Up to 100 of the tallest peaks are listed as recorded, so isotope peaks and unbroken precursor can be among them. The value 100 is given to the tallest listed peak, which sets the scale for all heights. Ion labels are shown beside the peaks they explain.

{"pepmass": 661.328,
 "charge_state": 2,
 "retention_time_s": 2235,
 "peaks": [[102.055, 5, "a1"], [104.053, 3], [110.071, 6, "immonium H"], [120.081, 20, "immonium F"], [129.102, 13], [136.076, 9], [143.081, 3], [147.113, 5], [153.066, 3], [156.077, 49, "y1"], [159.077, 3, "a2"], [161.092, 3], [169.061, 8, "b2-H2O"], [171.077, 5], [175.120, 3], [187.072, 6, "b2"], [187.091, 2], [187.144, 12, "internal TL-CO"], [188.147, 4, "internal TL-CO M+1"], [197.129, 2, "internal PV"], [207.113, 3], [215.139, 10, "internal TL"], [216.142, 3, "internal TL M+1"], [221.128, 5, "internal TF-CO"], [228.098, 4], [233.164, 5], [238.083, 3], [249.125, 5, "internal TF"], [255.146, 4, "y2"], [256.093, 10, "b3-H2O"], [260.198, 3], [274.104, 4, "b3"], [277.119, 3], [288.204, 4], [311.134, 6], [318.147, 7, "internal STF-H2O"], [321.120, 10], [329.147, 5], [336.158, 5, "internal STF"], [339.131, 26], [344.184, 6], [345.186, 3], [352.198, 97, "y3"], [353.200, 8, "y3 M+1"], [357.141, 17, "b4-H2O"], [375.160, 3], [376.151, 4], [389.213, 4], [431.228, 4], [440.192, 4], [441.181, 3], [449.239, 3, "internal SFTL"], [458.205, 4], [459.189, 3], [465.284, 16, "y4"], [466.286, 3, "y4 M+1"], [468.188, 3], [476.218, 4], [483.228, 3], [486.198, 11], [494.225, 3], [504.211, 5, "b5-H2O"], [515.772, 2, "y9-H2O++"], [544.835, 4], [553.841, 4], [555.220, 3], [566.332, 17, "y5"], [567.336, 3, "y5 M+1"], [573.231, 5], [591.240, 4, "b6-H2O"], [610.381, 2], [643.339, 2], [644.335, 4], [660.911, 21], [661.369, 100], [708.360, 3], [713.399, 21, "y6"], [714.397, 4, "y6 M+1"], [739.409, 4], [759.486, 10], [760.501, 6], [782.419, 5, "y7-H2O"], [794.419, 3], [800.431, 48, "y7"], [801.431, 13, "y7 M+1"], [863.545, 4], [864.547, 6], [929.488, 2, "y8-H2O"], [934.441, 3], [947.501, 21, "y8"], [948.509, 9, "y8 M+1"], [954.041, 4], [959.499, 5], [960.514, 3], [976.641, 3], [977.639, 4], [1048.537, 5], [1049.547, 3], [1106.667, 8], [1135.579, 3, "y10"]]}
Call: EGSTFSFTLPVH
Match confidence: firm
Not ruled out: none
Modified residues: none
Monoisotopic mass: 1320.6350 Da
Explained intensity: 54%
Bond coverage: 10 of 11
Protein: histidine kinase (Celly_2951, F0RCA4)
Protein's organism: Cellulophaga lytica
Neutral mass: 1320.641 Da
Order not fixed by the main ion series: E1-G2

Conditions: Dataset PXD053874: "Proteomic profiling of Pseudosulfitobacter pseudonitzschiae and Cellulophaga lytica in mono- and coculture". Species listed for the study: Cellulophaga lytica and Pseudosulfitobacter pseudonitzschiae. Sample conditions: material: cells from agar colonies; medium: RMAR agar (1.2% agar). Digestion protease: trypsin. Precursors were fragmented using HCD; instrument: Orbitrap Exploris 480.